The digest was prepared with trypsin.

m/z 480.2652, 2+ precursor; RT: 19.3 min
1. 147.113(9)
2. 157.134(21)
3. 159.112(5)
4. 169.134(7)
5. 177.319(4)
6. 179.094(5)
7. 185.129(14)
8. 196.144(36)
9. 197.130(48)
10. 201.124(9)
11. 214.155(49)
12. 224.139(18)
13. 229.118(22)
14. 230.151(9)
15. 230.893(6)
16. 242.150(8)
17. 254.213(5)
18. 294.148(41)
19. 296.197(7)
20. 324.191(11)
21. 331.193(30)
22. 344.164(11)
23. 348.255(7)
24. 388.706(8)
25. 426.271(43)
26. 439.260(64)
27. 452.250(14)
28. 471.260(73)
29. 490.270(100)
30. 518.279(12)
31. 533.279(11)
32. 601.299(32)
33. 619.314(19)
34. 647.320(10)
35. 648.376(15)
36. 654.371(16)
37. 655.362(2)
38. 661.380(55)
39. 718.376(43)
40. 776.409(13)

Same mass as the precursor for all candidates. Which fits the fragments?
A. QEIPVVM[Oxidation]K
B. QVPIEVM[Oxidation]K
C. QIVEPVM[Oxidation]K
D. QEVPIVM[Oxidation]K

Select C (QIVEPVM[Oxidation]K). b and y ions matched: 2 for A, 2 for B, 6 for C and 2 for D.

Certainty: near certain, 99%
Peak annotations: 147.113 is y1 | 169.134 is int PV-CO | 197.130 is int PV | 201.124 is int VE-CO | 214.155 is a2 | 224.139 is b2-H2O | 229.118 is int VE | 230.151 is y2-CH4SO | 242.150 is b2 | 294.148 is y2 | 324.191 is b3-NH3 | 344.164 is int PVM[Oxidation] | 426.271 is y4-CH4SO | 452.250 is b4-H2O | 471.260 is precursor-H2O 2+ | 490.270 is y4 | 601.299 is y5-H2O | 619.314 is y5 | 648.376 is b6-H2O | 718.376 is y6